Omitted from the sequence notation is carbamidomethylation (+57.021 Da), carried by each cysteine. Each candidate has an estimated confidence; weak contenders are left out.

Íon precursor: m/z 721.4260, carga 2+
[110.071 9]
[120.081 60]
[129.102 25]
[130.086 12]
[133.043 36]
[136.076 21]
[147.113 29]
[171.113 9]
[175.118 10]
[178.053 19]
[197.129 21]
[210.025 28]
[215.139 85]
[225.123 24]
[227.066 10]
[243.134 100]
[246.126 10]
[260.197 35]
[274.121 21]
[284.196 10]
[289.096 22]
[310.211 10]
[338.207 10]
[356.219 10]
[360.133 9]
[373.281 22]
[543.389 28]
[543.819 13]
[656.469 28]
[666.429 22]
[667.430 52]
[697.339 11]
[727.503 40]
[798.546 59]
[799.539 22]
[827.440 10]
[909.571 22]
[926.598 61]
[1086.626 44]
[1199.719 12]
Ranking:
#1 ELLCQAALGLILK (confidence 99%)
Modifications: only the fixed ones | Precursor mass error: +0.0 ppm | Explained intensity: 73% | Bonds covered: 10 of 12 | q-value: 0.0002 | Measured neutral mass: 1440.837 Da | Order not shown by the fragments: E1-L2, G9-L10
Annotation:
[110.071 9] "n/a"
[120.081 60] "n/a"
[129.102 25] "y_1-H2O"
[130.086 12] "y_1-NH3"
[133.043 36] "Imm-C(cam)"
[136.076 21] "n/a"
[147.113 29] "y_1"
[171.113 9] "internal LG"
[175.118 10] "n/a"
[178.053 19] "n/a"
[197.129 21] "n/a"
[210.025 28] "n/a"
[215.139 85] "a_2"
[225.123 24] "b_2-H2O"
[227.066 10] "n/a"
[243.134 100] "b_2"
[246.126 10] "internal LC-CO"
[260.197 35] "y_2"
[274.121 21] "internal LC"
[284.196 10] "internal LGL"
[289.096 22] "internal CQ"
[310.211 10] "n/a"
[338.207 10] "b_3-H2O"
[356.219 10] "b_3"
[360.133 9] "internal CQA"
[373.281 22] "y_3"
[543.389 28] "y_5"
[543.819 13] "y_10^2"
[656.469 28] "y_6"
[666.429 22] "n/a"
[667.430 52] "n/a"
[697.339 11] "b_6-H2O"
[727.503 40] "y_7"
[798.546 59] "y_8"
[799.539 22] "n/a"
[827.440 10] "n/a"
[909.571 22] "y_9-NH3"
[926.598 61] "y_9"
[1086.626 44] "y_10"
[1199.719 12] "y_11"

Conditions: Species: Felis catus. The enzyme used for digestion was trypsin. Recorded with HCD fragmentation (instrument: Q Exactive).